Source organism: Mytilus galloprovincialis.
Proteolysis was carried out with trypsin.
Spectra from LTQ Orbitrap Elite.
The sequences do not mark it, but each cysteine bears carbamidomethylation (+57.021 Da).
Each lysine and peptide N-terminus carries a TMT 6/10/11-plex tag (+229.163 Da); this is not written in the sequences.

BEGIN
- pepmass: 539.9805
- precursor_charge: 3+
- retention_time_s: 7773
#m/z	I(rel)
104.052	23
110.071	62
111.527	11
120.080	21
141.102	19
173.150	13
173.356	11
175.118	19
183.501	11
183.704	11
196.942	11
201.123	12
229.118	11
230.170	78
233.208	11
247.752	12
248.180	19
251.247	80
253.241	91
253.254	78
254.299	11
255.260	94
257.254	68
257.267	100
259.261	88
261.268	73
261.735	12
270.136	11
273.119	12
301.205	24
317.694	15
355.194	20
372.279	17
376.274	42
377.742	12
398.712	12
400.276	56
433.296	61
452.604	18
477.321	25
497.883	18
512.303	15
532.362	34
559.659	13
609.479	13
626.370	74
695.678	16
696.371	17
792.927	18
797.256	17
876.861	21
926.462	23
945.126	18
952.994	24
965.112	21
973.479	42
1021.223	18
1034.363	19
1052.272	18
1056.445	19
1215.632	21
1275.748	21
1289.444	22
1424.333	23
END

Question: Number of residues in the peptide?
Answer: 11 amino acid residues.

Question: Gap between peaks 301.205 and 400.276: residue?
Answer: Peak-to-peak difference 99.071; matches valine (V), residue mass 99.068.

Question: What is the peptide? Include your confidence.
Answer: AVPEMTDIVGK (0.99)

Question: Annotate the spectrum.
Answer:
104.052	immonium M
230.170	tag ion
301.205	b1
372.279	a2
376.274	y1
400.276	b2
433.296	y2
532.362	y3
626.370	b4
973.479	b7